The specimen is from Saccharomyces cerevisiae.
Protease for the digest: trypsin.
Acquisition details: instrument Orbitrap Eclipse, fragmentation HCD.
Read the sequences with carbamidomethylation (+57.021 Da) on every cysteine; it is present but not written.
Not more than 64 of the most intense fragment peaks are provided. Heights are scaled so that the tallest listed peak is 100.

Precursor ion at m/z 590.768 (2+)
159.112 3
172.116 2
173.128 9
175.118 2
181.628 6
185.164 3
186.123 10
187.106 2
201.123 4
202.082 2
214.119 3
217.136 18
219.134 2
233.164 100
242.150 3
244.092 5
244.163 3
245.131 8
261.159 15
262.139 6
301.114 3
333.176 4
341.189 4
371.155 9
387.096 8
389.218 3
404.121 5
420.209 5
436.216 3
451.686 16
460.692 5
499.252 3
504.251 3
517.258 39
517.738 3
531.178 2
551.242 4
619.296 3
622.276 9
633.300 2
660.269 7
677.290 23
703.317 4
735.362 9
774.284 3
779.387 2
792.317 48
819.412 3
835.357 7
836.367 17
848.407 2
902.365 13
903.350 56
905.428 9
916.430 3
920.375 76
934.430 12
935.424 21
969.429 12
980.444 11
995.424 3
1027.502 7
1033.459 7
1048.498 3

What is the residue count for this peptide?
The peptide has 10 residues.

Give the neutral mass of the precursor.
1179.521 Da [(m/z − 1.00728) × 2].

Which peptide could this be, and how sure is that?
* FIQDCPSADK, 0.99

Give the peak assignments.
233.164,a2
242.150,int(IQ)
244.092,int(QD)
261.159,b2
262.139,y2
333.176,y3
371.155,int(PSAD)
389.218,b3
404.121,int(QDC)
420.209,y4
451.686,y8-H2O 2+
460.692,y8 2+
499.252,y5-H2O
517.258,y5
660.269,y6-NH3
677.290,y6
792.317,y7
902.365,b8-NH3
903.350,y8-NH3
920.375,y8
1033.459,y9

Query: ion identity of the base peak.
The peak at m/z 233.164 is assigned to a2, which represents the first 2 residues (FI), charge 1+, minus CO.

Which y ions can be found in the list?
y2, y3, y4, y5, y6, y7, y8 and y9.

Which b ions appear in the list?
b2 and b3.